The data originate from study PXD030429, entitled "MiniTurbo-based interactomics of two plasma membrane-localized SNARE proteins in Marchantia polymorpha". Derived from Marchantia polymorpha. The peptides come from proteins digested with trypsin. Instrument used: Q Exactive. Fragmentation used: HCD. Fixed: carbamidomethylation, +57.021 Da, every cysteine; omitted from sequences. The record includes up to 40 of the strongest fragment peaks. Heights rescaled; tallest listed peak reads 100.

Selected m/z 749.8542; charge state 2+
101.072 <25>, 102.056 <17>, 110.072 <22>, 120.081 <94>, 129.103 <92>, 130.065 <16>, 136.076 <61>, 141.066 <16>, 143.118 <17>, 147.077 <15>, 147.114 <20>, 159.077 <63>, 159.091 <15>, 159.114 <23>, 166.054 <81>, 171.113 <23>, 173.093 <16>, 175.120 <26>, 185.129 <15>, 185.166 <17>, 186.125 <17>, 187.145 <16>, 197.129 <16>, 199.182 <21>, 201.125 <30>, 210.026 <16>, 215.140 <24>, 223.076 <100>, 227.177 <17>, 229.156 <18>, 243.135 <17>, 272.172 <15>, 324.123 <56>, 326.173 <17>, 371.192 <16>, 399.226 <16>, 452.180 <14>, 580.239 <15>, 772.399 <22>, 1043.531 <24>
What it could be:
- GKGMVDALFQGATGM[Oxidation]: secure, 99%
Mods: oxidation on M15 | Formula: C63H103N17O21S2 | Precursor error: -1.2 ppm | Matched intensity: 45% | Observed mass: 1497.694 Da | Cleavage: one end was not made by the enzyme | Residues whose order the peaks leave open: G1-K2, G3-L8, G11-A12
Explained peaks:
imm(Q)	101.072
y1-CH4SO	102.056
imm(F)	120.081
y2-CH4SO	159.077
y1	166.054
b2	186.125
y2	223.076
y3	324.123
internal VDAL	399.226
y5	452.180
y6	580.239
b8	772.399